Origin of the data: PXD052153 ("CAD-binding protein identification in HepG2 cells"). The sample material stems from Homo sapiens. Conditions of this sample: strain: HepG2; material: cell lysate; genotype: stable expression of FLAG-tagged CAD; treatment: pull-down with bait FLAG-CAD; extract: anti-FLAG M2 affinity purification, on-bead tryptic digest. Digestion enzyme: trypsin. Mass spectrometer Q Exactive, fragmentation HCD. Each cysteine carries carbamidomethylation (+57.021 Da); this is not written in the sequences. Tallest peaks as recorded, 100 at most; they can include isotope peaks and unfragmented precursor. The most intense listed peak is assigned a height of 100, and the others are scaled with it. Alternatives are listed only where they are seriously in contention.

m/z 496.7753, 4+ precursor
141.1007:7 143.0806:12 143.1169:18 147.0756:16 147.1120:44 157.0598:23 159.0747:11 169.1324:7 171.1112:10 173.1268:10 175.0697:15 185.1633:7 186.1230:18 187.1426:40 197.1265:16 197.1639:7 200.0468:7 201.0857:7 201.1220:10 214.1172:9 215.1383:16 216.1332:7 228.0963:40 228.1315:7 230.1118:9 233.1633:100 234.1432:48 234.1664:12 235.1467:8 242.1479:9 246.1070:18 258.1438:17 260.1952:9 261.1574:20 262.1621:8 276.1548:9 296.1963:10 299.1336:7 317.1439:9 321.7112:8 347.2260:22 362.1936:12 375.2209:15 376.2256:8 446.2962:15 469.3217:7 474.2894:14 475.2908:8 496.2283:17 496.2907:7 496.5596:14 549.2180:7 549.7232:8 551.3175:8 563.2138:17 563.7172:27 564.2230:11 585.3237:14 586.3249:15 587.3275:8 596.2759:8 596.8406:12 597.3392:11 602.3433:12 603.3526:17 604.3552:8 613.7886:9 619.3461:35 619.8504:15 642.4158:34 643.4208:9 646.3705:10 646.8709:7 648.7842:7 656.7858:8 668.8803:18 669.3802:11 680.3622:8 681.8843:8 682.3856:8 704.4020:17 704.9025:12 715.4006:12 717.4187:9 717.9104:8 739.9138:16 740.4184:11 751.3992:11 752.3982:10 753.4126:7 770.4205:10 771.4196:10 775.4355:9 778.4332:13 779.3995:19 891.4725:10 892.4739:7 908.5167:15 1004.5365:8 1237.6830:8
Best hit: FLSSAAAVSK(+114.03)EHPVVISK
Reliability: strong, 90%
Monoisotopic mass: 1983.0677 Da | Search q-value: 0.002 | Protein match: Multifunctional protein CAD (CAD, P27708) | Position in protein: 1110-1127 | Taxon: Homo sapiens | Order not fixed by the main ion series: F1-L2, S9-K10, E11-H12, P13-V14
Fragment annotation: y1 (147.1120); int AAA (214.1172); y4-NH3++ (215.1383); y2-H2O (216.1332); int SSA-H2O (228.0963); int SAA (230.1118); a2 (233.1633); y2 (234.1432); a2 iso1 (234.1664); y2 iso1 (235.1467); int AAV (242.1479); int SSA (246.1070); int AVS (258.1438); b2 (261.1574); b2 iso1 (262.1621); int PVV (296.1963); int SSAA (317.1439); y6++ (321.7112); y3 (347.2260); y4 (446.2962); y10++ (619.3461); y10++ iso1 (619.8504); y6 (642.4158); y6 iso1 (643.4208); y11++ (668.8803); y11++ iso1 (669.3802); y12++ (704.4020); y12++ iso1 (704.9025); y13++ (739.9138); y13++ iso1 (740.4184); y14++ (775.4355); y8 (908.5167); y10 (1237.6830)